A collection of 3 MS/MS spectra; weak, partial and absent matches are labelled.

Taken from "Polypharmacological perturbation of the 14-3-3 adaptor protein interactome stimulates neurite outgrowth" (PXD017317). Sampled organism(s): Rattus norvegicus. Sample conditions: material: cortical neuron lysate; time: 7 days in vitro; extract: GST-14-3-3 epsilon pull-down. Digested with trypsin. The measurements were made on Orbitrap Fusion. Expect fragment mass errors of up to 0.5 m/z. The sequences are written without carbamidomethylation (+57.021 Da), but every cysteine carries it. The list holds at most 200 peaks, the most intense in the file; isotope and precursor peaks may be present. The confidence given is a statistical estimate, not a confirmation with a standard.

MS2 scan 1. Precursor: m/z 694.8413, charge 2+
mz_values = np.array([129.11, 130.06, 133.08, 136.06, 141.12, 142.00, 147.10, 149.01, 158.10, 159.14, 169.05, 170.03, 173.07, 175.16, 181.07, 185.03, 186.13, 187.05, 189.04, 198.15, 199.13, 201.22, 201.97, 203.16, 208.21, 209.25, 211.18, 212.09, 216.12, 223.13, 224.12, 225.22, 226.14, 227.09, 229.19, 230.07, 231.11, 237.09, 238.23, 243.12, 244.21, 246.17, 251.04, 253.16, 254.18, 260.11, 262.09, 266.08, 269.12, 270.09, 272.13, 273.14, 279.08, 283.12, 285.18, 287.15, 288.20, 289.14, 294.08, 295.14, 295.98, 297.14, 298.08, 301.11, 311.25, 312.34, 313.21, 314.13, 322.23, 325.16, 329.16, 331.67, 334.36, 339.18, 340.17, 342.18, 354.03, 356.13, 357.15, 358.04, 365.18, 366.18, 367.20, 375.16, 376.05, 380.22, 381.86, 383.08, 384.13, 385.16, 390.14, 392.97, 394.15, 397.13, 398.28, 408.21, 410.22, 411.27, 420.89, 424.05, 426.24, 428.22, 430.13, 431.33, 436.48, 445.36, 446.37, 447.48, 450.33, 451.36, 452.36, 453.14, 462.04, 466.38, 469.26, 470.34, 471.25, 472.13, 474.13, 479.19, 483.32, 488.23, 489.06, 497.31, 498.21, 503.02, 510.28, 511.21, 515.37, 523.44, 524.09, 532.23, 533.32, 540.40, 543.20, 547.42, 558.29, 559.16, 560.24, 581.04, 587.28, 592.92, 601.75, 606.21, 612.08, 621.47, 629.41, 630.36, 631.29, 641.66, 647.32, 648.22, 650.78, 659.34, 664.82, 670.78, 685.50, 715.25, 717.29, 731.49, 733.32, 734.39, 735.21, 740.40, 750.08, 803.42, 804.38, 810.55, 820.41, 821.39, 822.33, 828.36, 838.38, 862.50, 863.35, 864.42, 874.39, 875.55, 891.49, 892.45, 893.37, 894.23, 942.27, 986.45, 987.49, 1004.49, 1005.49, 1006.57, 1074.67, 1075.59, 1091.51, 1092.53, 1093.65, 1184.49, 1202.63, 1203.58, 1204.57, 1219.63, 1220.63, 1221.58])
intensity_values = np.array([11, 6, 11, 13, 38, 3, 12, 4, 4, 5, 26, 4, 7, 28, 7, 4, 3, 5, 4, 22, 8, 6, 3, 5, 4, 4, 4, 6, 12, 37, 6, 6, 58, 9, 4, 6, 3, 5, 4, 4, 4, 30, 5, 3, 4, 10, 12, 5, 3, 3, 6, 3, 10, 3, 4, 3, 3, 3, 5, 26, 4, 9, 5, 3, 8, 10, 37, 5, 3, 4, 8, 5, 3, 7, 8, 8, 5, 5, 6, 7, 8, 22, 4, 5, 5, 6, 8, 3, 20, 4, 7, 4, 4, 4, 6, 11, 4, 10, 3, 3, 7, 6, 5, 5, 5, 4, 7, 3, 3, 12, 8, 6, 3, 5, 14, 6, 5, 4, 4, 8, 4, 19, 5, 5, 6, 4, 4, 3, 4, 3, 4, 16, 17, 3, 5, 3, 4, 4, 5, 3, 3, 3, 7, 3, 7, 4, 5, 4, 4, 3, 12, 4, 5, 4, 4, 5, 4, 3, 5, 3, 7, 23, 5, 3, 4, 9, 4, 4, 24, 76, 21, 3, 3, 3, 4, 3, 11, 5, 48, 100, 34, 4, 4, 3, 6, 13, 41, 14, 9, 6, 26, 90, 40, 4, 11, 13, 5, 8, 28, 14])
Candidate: APQSLASSN(deam)SAQAR
Confidence in the match: 0.50
Other candidates: APQSLASSNSAQ(deam)AR (0.45)
Positional isomers that this scan does not fully resolve.
From protein: Neuronal migration protein doublecortin (Dcx, Q9ESI7)
Fragment ions for the leading candidate:
m/z 892.45: y9
m/z 1092.53: y11
m/z 821.39: y8
m/z 1005.49: y10
m/z 1093.65: y11 iso1
m/z 141.12: a2
m/z 893.37: y9 iso1
m/z 246.17: y2
m/z 175.16: y1
m/z 1220.63: y12
m/z 169.05: b2
m/z 734.39: y7
m/z 366.18: b4-H2O
m/z 822.33: y8 iso1
m/z 384.13: b4
m/z 532.23: y5
m/z 469.26: a5
m/z 1006.57: y10 iso1
m/z 1221.58: y12 iso1
m/z 1203.58: y12-NH3
m/z 647.32: y6
m/z 874.39: y9-H2O
m/z 1202.63: y12-H2O
m/z 279.08: b3-H2O
m/z 411.27: y8++
m/z 297.14: b3
m/z 803.42: y8-H2O
m/z 497.31: b5
m/z 735.21: y7 iso1
m/z 875.55: y9-H2O iso1
m/z 1204.57: y12-NH3 iso1
m/z 229.19: y2-NH3
m/z 445.36: y4
m/z 385.16: b4 iso1
m/z 648.22: y6 iso1

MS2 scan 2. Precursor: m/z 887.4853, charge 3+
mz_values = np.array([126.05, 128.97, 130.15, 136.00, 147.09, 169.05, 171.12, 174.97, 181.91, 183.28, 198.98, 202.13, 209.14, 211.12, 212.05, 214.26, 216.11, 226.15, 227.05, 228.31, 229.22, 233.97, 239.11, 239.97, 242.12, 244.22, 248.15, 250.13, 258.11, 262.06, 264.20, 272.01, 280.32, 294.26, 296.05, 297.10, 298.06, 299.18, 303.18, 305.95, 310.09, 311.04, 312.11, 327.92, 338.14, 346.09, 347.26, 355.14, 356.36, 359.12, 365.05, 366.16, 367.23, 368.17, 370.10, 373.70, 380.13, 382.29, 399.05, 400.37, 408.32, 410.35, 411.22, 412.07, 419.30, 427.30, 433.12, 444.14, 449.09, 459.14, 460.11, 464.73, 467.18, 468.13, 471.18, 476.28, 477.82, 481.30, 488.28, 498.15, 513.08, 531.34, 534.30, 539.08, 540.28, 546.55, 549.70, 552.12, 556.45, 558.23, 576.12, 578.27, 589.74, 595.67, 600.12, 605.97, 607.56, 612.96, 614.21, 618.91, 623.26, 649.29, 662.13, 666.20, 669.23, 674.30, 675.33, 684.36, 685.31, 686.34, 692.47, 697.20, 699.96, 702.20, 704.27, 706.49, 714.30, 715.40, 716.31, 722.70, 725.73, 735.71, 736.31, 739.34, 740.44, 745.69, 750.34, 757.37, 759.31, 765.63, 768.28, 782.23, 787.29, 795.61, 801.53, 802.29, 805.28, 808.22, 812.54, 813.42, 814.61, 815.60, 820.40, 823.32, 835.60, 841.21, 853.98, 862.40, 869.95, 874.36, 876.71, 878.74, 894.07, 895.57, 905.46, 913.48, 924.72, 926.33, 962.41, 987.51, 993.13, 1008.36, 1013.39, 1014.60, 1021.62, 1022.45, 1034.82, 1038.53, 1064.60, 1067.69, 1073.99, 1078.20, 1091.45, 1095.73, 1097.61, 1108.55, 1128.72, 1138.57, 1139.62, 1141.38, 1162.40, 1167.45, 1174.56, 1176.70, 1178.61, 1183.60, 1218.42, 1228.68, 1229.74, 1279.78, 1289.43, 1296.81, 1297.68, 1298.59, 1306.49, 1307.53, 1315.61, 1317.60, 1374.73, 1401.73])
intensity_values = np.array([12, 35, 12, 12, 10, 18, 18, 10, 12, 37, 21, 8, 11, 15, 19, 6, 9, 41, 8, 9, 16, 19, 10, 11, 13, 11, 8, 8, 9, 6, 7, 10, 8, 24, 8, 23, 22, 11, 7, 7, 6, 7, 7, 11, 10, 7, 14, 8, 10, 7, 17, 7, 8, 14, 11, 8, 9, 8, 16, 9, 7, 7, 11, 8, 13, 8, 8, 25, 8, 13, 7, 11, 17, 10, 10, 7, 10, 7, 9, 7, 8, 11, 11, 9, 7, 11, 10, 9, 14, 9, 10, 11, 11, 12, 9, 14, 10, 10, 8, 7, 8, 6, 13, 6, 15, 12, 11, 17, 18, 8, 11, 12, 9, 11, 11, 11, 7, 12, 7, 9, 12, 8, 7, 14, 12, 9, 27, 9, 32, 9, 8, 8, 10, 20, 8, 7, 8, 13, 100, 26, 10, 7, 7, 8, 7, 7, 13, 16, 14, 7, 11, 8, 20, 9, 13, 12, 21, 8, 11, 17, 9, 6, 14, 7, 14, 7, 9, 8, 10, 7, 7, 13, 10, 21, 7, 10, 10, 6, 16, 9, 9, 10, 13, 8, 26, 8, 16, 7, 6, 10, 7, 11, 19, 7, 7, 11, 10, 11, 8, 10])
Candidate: TPLSMQKPALAPKPASQTPPSSPLSK selected as M+1
Confidence in the match: 0.98
Residues whose order the peaks leave open: M5-A9, L10-A11, P12-Q17
Fragment ions:
m/z 812.54: y8
m/z 128.97: y1-H2O
m/z 813.42: y8 iso1
m/z 444.14: y4
m/z 198.98: b2
m/z 233.97: y2
m/z 399.05: b4
m/z 1021.62: b20++
m/z 347.26: y3
m/z 1174.56: y23++
m/z 715.40: y7
m/z 913.48: y9
m/z 531.34: y5
m/z 147.09: y1
m/z 477.82: b9++
m/z 1279.78: y25++
m/z 1108.55: b22++
m/z 768.28: b7-H2O
m/z 716.31: y7 iso1
m/z 1138.57: b11

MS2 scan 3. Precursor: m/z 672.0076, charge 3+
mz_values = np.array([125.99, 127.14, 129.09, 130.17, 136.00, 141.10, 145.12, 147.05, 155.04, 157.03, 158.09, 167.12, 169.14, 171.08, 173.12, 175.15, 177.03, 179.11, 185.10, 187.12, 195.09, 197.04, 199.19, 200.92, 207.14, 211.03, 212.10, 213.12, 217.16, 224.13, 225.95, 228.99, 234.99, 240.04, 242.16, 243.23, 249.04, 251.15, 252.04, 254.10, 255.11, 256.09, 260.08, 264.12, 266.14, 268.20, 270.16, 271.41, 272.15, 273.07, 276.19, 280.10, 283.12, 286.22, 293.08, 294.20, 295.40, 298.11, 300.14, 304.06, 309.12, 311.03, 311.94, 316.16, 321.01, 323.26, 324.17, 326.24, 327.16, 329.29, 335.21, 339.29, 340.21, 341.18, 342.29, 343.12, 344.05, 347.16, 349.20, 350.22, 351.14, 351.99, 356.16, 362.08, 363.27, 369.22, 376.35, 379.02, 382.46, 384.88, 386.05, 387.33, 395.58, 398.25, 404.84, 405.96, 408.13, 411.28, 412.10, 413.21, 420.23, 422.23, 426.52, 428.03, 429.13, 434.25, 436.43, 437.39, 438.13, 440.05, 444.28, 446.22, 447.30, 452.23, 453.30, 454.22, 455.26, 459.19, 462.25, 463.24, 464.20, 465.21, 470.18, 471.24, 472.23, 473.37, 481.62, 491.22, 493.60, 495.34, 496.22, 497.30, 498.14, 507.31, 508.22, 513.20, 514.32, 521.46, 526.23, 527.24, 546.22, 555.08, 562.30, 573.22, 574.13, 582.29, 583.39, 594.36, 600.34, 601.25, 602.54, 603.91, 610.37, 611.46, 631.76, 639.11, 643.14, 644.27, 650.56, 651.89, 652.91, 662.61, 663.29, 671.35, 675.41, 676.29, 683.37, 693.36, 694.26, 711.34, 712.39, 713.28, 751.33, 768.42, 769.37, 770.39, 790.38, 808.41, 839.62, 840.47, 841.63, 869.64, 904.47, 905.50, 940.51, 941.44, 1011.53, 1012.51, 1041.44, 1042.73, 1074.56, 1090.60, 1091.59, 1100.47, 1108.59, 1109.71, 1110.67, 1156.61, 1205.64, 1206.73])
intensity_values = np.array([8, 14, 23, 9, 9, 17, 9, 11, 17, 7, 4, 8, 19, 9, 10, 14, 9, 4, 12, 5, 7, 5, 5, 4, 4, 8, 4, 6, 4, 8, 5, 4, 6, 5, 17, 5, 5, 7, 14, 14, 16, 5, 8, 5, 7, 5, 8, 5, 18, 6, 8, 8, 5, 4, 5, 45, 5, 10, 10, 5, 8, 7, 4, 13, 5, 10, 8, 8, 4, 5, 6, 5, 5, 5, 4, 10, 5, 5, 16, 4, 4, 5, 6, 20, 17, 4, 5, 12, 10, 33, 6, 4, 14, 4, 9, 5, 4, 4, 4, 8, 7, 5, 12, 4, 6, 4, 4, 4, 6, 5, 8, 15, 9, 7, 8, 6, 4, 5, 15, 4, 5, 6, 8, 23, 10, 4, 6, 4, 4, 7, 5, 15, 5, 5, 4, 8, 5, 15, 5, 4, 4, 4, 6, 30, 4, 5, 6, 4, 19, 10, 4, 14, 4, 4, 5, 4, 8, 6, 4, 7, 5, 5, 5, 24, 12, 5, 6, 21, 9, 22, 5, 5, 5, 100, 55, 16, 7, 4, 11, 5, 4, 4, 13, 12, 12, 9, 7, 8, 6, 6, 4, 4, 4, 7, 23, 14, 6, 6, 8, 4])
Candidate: GPSPSSPTPPPATAPAEQAPR selected as M+1
Confidence in the match: 0.99
From protein: Glucocorticoid-induced transcript 1 protein (Glcci1, A0A0G2JU60); Residues whose order the peaks leave open: G1-P2, P4-S6, T13-A14, P15-A16
Fragment ions:
m/z 768.42: y7
m/z 769.37: y7 iso1
m/z 384.88: y7++
m/z 1108.59: y11
m/z 471.24: y4
m/z 711.34: b8
m/z 693.36: b8-H2O or y14-H2O++
m/z 600.34: y5
m/z 272.15: y2
m/z 242.16: b3
m/z 155.04: b2
m/z 255.11: y2-NH3
m/z 1109.71: y11 iso1
m/z 175.15: y1
m/z 127.14: a2
m/z 940.51: y9
m/z 343.12: y3
m/z 453.30: y4-H2O or b10++
m/z 513.20: b6
m/z 1205.64: y12
m/z 1011.53: y10
m/z 712.39: b8 iso1
m/z 808.41: b9
m/z 1206.73: y12 iso1
m/z 610.37: b7